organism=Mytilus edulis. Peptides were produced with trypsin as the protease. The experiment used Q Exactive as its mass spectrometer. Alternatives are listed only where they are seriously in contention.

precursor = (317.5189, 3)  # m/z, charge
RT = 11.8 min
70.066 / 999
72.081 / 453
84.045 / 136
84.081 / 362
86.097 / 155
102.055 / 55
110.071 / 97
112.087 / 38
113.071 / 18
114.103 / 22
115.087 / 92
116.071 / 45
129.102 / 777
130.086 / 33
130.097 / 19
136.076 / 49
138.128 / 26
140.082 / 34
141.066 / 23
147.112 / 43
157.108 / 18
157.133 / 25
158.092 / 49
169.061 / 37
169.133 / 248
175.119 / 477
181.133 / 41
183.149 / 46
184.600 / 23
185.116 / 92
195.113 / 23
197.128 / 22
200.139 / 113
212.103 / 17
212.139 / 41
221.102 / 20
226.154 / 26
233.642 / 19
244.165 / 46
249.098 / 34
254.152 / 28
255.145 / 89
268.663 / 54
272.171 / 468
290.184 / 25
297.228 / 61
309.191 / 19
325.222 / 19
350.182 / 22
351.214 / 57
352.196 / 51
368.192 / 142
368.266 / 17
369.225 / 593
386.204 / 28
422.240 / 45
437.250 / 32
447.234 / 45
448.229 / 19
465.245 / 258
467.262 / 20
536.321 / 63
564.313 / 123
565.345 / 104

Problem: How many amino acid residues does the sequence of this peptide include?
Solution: It contains 9 residues.

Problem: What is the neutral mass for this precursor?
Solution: Subtract 1.00728 from the m/z and multiply the result by 3: 949.535 Da.

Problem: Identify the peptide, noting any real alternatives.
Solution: EGAKPVPPR - 90%; else QEKVPPPR - 5%
Another sequence also explains some of the peaks.

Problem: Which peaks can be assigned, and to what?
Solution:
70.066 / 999 imm(P)
72.081 / 453 imm(V)
84.045 / 136 imm(E-H2O)
84.081 / 362 imm(K-NH3)
86.097 / 155 ?
102.055 / 55 a_1
110.071 / 97 ?
112.087 / 38 imm(R-NH3)
113.071 / 18 ?
114.103 / 22 ?
115.087 / 92 ?
116.071 / 45 ?
129.102 / 777 ?
130.086 / 33 ?
130.097 / 19 ?
136.076 / 49 ?
138.128 / 26 ?
140.082 / 34 ?
141.066 / 23 ?
147.112 / 43 ?
157.108 / 18 y_1-H2O
157.133 / 25 ?
158.092 / 49 y_1-NH3
169.061 / 37 b_2-H2O
169.133 / 248 internal PV-CO
175.119 / 477 y_1
181.133 / 41 ?
183.149 / 46 ?
184.600 / 23 b_4-H2O++
185.116 / 92 y_3++
195.113 / 23 internal PP
197.128 / 22 internal PV
200.139 / 113 internal AK
212.103 / 17 ?
212.139 / 41 ?
221.102 / 20 ?
226.154 / 26 internal KP
233.642 / 19 ?
244.165 / 46 ?
249.098 / 34 ?
254.152 / 28 ?
255.145 / 89 y_2-NH3
268.663 / 54 ?
272.171 / 468 y_2
290.184 / 25 ?
297.228 / 61 ?
309.191 / 19 ?
325.222 / 19 internal KPV
350.182 / 22 ?
351.214 / 57 y_3-H2O
352.196 / 51 y_3-NH3
368.192 / 142 b_4-H2O
368.266 / 17 ?
369.225 / 593 y_3
386.204 / 28 b_4
422.240 / 45 ?
437.250 / 32 ?
447.234 / 45 ?
448.229 / 19 ?
465.245 / 258 b_5-H2O
467.262 / 20 ?
536.321 / 63 ?
564.313 / 123 b_6-H2O
565.345 / 104 y_5